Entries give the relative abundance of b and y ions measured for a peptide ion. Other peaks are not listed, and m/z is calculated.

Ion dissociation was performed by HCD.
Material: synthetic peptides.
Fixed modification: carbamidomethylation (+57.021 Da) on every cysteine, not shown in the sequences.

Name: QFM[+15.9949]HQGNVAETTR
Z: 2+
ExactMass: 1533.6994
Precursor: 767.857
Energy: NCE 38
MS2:
175.119(19) (y1)
276.134(10) (b2)
276.167(6) (y2)
377.214(24) (y3)
423.170(5) (b3)
424.217(2) (y8 2+)
488.246(2) (y9 2+)
506.257(11) (y4)
556.776(21) (y10 2+)
560.229(6) (b4)
577.294(25) (y5)
630.294(2) (y11 2+)
676.362(11) (y6)
703.828(1) (y12 2+)
790.405(14) (y7)
847.427(100) (y8)
859.352(1) (b7)
975.485(69) (y9)
1112.544(35) (y10)
1259.547(2) (b11)
1259.580(2) (y11)
END

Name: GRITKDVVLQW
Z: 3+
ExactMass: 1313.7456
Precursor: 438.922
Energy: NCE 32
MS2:
205.097(100) (y1)
214.130(8) (b2)
333.156(3) (y2)
336.195(34) (b6 2+)
385.730(76) (b7 2+)
435.264(41) (b8 2+)
491.806(12) (b9 2+)
555.835(8) (b10 2+)
556.357(37) (b5)
671.383(79) (b6)
770.452(38) (b7)
869.520(23) (b8)
982.604(8) (b9)
END

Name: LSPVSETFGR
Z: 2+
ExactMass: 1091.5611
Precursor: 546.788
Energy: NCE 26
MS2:
175.119(1) (y1)
201.123(5) (b2)
232.140(1) (y2)
298.176(1) (b3)
379.209(1) (y3)
397.245(1) (b4)
398.203(1) (y7 2+)
446.730(100) (y8 2+)
480.257(2) (y4)
484.277(1) (b5)
490.246(6) (y9 2+)
609.299(3) (y5)
696.331(23) (y6)
795.400(5) (y7)
861.435(1) (b8)
892.452(13) (y8)
979.484(1) (y9)
END

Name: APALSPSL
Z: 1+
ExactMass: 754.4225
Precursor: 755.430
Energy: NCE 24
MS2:
169.097(3) (b2)
219.134(2) (y2)
240.134(4) (b3)
316.187(34) (y3)
353.218(12) (b4)
403.219(32) (y4)
440.250(100) (b5)
516.303(7) (y5)
537.303(4) (b6)
587.340(1) (y6)
624.335(9) (b7)
684.393(4) (y7)
END

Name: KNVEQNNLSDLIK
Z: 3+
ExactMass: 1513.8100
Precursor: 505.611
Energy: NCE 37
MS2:
147.113(100) (y1)
260.197(48) (y2)
342.214(39) (b3)
373.281(22) (y3)
471.256(33) (b4)
575.340(99) (y5)
599.315(17) (b5)
688.424(23) (y6)
713.358(11) (b6)
802.467(44) (y7)
827.401(26) (b7)
END

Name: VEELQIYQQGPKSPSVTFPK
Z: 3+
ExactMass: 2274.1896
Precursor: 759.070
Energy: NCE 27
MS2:
147.113(27) (y1)
229.118(98) (b2)
244.166(52) (y2)
358.161(65) (b3)
391.234(9) (y3)
471.245(16) (b4)
572.822(11) (y11 2+)
599.304(20) (b5)
636.851(11) (y12 2+)
700.880(24) (y13 2+)
707.372(9) (b12 2+)
712.388(10) (b6)
750.888(43) (b13 2+)
782.412(100) (y14 2+)
838.954(69) (y15 2+)
862.467(13) (y8)
892.465(14) (b16 2+)
902.983(70) (y16 2+)
959.525(48) (y17 2+)
1024.047(63) (y18 2+)
END

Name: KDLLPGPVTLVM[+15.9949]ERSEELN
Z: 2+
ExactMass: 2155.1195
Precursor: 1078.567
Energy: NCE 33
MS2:
133.061(9) (y1)
244.129(92) (b2)
246.145(4) (y2)
357.213(100) (b3)
470.297(46) (b4)
567.350(4) (b5)
624.372(3) (b6)
747.363(10) (y6)
843.922(4) (y15 2+)
876.406(5) (y7)
1023.441(4) (y8)
END

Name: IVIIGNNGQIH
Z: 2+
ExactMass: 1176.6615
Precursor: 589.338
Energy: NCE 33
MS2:
156.077(22) (y1)
213.160(100) (b2)
269.161(14) (y2)
326.244(29) (b3)
397.219(3) (y3)
426.720(8) (y8 2+)
439.328(1) (b4)
454.241(9) (y4)
483.262(2) (y9 2+)
568.284(9) (y5)
682.327(10) (y6)
739.348(93) (y7)
852.432(56) (y8)
965.516(38) (y9)
1064.585(4) (y10)
END

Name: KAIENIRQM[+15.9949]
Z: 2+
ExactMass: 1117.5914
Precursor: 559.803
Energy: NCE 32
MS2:
166.053(8) (y1)
200.139(26) (b2)
294.112(4) (y2)
313.223(19) (b3)
413.251(2) (b7 2+)
442.266(9) (b4)
450.213(19) (y3)
477.280(6) (b8 2+)
556.309(3) (b5)
563.297(15) (y4)
669.393(4) (b6)
677.340(47) (y5)
806.383(83) (y6)
825.494(7) (b7)
919.467(100) (y7)
990.504(90) (y8)
END

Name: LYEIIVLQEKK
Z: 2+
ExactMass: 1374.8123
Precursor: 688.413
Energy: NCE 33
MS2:
147.113(65) (y1)
275.208(18) (y2)
277.155(96) (b2)
404.250(9) (y3)
406.197(93) (b3)
485.818(9) (y8 2+)
519.281(35) (b4)
532.309(22) (y4)
550.340(24) (y9 2+)
631.871(14) (y10 2+)
632.365(24) (b5)
645.393(39) (y5)
744.461(83) (y6)
857.545(100) (y7)
970.630(55) (y8)
1099.672(75) (y9)
1262.735(9) (y10)
END